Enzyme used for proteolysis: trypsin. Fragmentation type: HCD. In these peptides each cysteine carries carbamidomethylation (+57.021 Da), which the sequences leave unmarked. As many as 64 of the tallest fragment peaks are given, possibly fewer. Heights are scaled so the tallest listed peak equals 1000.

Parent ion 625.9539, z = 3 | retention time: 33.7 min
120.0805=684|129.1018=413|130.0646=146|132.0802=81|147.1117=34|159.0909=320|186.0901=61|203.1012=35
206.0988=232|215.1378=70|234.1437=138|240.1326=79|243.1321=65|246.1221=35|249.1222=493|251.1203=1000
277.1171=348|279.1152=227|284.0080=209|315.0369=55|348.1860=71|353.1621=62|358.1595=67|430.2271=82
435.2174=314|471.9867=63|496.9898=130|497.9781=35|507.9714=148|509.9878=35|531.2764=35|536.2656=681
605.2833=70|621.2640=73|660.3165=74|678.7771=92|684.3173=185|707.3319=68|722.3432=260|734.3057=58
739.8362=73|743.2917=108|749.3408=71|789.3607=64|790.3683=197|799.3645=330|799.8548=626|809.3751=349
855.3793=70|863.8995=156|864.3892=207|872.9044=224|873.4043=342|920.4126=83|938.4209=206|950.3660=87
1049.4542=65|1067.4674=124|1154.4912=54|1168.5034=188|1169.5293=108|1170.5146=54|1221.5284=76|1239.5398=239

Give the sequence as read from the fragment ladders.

Precursor: m/z 625.9539; charge: 3+; neutral mass: 1874.840 Da.

Stepping through the y ions from the C-terminus, beginning from water plus a proton (19.018):
y1 147.1117: +128.0939 = K
y2 234.1437: +87.0320 = S
y3 348.1860: +114.0423 = N
y4 435.2174: +87.0314 = S
y5 536.2656: +101.0482 = T
y6 722.3432: +186.0776 = W
y(n) 1168.5034: +446.1602 = a gap of unknown composition
y(n) 1239.5398: +71.0364 = A
The whole peptide (MH+) lies 636.31 above the last y ion, matching a gap of unknown composition

b-ion series, N-terminus onward, starting at 1.007 (a proton):
b2 279.1152: +278.1079 = tentatively D + Y, or F + M, order unknown
b(n) 809.3751: +530.2599 = a gap of unknown composition
b(n) 938.4209: +129.0458 = E
b(n) 1067.4674: +129.0465 = E
b(n) 1154.4912: +87.0238 = S

Given the precursor mass, the b ion at 279.1152 and the y ion at 1239.5398 break bonds that are 358.20 apart: a gap of unknown composition
Given the precursor mass, the b ion at 809.3751 and the y ion at 1168.5034 break bonds that are 101.02 apart: T

These singly charged ions give only part of the sequence: {278.1079}{358.20}ATEESWTSNSK.

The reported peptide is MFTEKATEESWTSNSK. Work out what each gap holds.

MF weighs 278.109, for the gap of 278.1079.
TEK weighs 358.185, for the gap of 358.20.
Calculated mass 1874.836 Da; observed 1874.840 Da.

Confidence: secure, 99%
Interpreted peaks: 120.0805 is F immonium | 129.1018 is y1-H2O+ | 147.1117 is y1+ | 159.0909 is W immonium | 234.1437 is y2+ | 249.1222 is int. FT | 251.1203 is a2+ | 279.1152 is b2+ | 348.1860 is y3+ | 353.1621 is y6-NH3++ | 430.2271 is int. TEKA | 435.2174 is y4+ | 536.2656 is y5+ | 684.3173 is y12++ | 722.3432 is y6+ | 739.8362 is y13-H2O++ | 790.3683 is y14-H2O++ | 799.3645 is y14++ | 809.3751 is b7+ | 863.8995 is y15-H2O++ | 864.3892 is y15-NH3++ | 872.9044 is y15++ | 873.4043 is y15++ 13C | 920.4126 is b8-H2O+ | 938.4209 is b8+ | 1049.4542 is b9-H2O+ | 1067.4674 is b9+ | 1154.4912 is b10+ | 1168.5034 is y10+ | 1221.5284 is y11-H2O+ | 1239.5398 is y11+